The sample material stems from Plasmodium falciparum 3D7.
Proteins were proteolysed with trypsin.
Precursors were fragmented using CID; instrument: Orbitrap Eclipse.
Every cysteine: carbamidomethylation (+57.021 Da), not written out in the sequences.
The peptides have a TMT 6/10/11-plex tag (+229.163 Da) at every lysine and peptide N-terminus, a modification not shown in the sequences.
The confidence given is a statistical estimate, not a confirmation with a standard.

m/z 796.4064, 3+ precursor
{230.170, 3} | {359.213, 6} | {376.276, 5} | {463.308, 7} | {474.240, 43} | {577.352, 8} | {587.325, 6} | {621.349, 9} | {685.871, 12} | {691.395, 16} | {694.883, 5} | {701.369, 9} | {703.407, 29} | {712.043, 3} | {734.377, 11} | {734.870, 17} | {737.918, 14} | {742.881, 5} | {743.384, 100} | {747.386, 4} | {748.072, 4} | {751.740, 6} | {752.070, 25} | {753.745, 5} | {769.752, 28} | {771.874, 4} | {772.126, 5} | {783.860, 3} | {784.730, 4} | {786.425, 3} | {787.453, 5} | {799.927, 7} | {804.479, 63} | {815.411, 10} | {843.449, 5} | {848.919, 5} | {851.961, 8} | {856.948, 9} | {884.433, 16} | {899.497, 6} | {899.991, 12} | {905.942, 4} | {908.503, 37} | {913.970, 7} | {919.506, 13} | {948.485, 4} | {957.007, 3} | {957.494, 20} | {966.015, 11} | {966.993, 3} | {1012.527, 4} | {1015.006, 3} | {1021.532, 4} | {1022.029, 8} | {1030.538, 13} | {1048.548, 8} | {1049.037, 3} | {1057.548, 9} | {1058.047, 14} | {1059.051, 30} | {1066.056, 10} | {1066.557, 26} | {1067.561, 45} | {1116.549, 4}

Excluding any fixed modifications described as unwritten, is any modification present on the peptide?
Yes, this peptide has phosphorylation on S6.

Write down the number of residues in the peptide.
It contains 14 residues.

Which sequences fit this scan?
{"EDINNS[Phospho]KEDINNSK": "secure"}

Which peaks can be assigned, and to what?
ion	m/z
b9-98^2+	743.384
y5	804.479
b2	474.240
y12-98^2+	908.503
y8^2+	703.407
y12^2+	957.494
b6-98	884.433
y4	691.395
y9-98^2+	737.918
y7-18	1030.538
y6	919.506
b8-98^2+	685.871
y13-98^2+	966.015
b5	815.411
b11-98^2+	856.948
b4	701.369
b7-98^2+	621.349
y3	577.352
y11-98^2+	851.961
y7	1048.548
b10-98^2+	799.927
y2	463.308
b12-98^2+	913.970
b3	587.325
b1	359.213
b10^2+	848.919
y1	376.276
y5-17	787.453
b11^2+	905.942
y12-18^2+	948.485
tag ion	230.170
b9-17^2+	783.860
y13^2+	1015.006

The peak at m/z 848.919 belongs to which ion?
That peak, m/z 848.919, is b10^2+: the first 10 residues (EDINNSKEDI), charge 2+.

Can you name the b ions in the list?
b1, b2, b3, b4, b5, b10 and b11.